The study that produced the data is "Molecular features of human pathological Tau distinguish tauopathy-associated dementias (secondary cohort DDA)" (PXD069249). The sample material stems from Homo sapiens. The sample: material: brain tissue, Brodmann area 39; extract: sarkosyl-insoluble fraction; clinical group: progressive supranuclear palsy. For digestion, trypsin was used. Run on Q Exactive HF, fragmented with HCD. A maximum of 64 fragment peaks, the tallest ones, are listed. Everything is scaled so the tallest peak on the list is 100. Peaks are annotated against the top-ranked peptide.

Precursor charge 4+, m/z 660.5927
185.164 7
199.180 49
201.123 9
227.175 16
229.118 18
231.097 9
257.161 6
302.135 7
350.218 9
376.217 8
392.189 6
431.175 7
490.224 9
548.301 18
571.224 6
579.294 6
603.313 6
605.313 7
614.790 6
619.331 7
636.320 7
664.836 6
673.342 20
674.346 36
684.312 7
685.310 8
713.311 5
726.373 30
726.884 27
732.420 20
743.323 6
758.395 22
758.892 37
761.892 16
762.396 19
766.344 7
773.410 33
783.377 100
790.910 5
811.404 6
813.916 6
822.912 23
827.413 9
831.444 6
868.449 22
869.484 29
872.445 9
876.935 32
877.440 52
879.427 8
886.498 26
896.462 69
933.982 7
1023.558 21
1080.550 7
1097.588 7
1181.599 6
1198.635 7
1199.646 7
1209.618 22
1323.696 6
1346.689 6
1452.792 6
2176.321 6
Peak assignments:
  376.217 y3+ +TQK
  548.301 y5+ +TA
  732.420 y7+ +AI
  869.484 y8+ +H
  1097.588 y10+ +T(fo)V
  1198.635 y11+ +T
  673.342 y12++ +M(ox)
  758.395 y14++ +GL
  822.912 y15++ +E
  872.445 y16++ +V
  350.218 b3+ +VIH
  579.294 b5+ +DN
  783.377 b7+ +FG
  392.189 b7++
  896.462 b8+ +I
  1181.599 b11+ +VEG
  257.161 y2-H2O+
  1080.550 y10-NH3+
  664.836 y12-NH3++
  790.910 y15-CH4SO++
  813.916 y15-H2O++
  766.344 b7-NH3+
  879.427 b8-NH3+
  827.413 b15-H2O++
  876.935 b16-H2O++
  877.440 b16-NH3++
  185.164 a2+
  201.123 int. VE-CO
  229.118 int. VE
  231.097 int. TT(fo)
  758.892 y14++ 13C
  1199.646 y11+ 13C
Best hit: VIHDNFGIVEGLM(ox)TT(fo)VHAITATQK
Reliability: 80%
Next best: VIHDNFGIVEGLM(ox)T(fo)TVHAITATQK (confidence 5%)
Too few site-determining ions to place the modification firmly.
Protein match: Glyceraldehyde-3-phosphate dehydrogenase (GAPDH, P04406)
Position in protein: 163-186
Measured neutral mass: 2638.342 Da